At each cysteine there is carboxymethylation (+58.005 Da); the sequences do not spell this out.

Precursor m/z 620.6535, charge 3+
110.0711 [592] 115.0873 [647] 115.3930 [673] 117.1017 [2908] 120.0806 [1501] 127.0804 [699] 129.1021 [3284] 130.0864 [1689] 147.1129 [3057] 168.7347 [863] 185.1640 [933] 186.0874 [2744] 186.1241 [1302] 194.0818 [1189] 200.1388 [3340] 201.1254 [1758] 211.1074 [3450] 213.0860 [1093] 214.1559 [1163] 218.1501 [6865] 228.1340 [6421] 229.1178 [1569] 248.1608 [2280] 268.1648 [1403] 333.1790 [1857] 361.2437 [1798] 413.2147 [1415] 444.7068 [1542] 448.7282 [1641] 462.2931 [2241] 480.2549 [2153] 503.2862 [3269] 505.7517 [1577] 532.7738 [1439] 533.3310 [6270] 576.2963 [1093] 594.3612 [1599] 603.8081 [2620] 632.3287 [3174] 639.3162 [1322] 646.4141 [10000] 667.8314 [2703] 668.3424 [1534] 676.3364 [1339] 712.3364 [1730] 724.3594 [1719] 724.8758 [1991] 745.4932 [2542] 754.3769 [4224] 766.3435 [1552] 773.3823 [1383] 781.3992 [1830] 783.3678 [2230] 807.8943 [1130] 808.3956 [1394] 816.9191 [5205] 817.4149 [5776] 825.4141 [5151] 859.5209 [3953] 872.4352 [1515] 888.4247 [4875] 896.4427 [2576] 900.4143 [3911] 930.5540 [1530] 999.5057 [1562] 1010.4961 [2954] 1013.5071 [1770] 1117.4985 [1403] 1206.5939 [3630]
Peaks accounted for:
- y1+ +K, 147.1129
- y2+ +A, 218.1501
- y3+ +D, 333.1790
- y5+ +GL, 503.2862
- y6+ +E, 632.3287
- y11+, 1206.5939
- y11++, 603.8081
- y12++ +A, 639.3162
- y13++ +G, 667.8314
- y14++ +L, 724.3594
- y15++ +N, 781.3992
- y16++ +A, 816.9191
- b2+ +VQ, 228.1340
- b4+ +AN, 413.2147
- b9+, 888.4247
- y1-H2O+, 129.1021
- y1-NH3+, 130.0864
- y2-NH3+, 201.1254
- y16-H2O++, 807.8943
- y16-NH3++, 808.3956
- y17-NH3++, 872.4352
- b2-NH3+, 211.1074
- a2+, 200.1388
- y16++ 13C, 817.4149
Shortlist:
1) VQANLGAPDINIEGLDAK and a sodium ion in place of a proton (+21.982 Da), position not fixed by the fragments	90%
Protein: Neuroblast differentiation-associated protein AHNAK (AHNAK, Q09666)
Position in protein: 5164-5181
Precursor neutral mass: 1858.939 Da

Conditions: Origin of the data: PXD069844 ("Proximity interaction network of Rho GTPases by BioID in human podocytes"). This one is from Homo sapiens. enzyme=trypsin. The instrument used was Orbitrap Fusion.